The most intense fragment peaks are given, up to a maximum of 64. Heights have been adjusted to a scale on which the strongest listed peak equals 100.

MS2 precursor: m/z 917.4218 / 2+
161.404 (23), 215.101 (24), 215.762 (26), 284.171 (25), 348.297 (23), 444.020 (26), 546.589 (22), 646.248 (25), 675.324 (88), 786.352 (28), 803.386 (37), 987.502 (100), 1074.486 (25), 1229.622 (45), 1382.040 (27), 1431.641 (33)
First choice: VDTSSDNQALQNNYHK
Conf.: high
Error: +0.1 ppm | Protein: Pseudouridylate synthase 7 homolog (LOC113495350, A0A7E5VNC8) | Position in protein: 711-726 | Taxon: Trichoplusia ni | Neutral mass: 1832.829 Da | Stretches of unproven order: V1-D2, T3-S4, S5-D6, N7-Q8, A9-L10, N12-Y14, H15-K16
Assigned peaks:
b2: 215.101
y2: 284.171
y5: 675.324
y6-NH3: 786.352
y6: 803.386
y8: 987.502
y10: 1229.622
y12: 1431.641

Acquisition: The study covers Spodoptera frugiperda and Trichoplusia ni. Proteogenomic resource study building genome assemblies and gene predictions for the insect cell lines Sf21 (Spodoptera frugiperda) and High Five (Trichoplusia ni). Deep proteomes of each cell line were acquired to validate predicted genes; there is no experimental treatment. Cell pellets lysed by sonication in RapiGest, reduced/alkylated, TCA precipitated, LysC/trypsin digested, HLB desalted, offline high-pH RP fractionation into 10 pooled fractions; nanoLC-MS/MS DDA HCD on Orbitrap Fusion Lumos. Recorded for this sample: strain: High Five; material: cells; extract: tryptic peptides, high pH reversed-phase prefractionated; method: MaxQuant Andromeda peak list, HCD FTMS. enzyme=trypsin. The peak lists were processed by MaxQuant, which moves fragments of known charge to their 1+ m/z.